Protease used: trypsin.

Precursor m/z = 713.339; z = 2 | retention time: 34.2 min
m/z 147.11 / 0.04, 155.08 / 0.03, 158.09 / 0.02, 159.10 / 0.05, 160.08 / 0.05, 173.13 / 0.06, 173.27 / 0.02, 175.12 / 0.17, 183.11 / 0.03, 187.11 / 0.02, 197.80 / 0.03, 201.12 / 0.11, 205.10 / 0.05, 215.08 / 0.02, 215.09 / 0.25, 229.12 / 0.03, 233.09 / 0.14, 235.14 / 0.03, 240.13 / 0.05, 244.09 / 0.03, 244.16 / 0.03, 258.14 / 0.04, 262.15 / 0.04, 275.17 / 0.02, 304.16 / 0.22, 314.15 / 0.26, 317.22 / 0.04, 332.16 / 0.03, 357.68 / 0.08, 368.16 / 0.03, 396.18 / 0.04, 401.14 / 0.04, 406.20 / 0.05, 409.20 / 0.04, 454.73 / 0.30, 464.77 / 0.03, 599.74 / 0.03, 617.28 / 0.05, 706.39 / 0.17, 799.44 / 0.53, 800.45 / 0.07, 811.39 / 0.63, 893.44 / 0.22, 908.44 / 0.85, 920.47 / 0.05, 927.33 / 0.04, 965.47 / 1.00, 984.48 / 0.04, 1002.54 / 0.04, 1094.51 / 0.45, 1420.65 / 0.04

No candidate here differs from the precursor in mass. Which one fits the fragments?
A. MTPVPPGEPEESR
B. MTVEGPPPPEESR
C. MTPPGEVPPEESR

B; MTVEGPPPPEESR. Series b and y, matched ions: 4 for A, 12 for B and 5 for C.

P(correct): 99%
Fragment matches:
155.08 → internal GP
158.09 → y1-NH3
173.13 → internal TV-CO
175.12 → y1
183.11 → internal TV-H2O
201.12 → internal TV
205.10 → a2
215.09 → b2-H2O
229.12 → internal VE
233.09 → b2
262.15 → y2
314.15 → b3-H2O
332.16 → b3
357.68 → y6(2+)
406.20 → y7(2+)
454.73 → y8(2+)
617.28 → y5
811.39 → y7
908.44 → y8
965.47 → y9
1094.51 → y10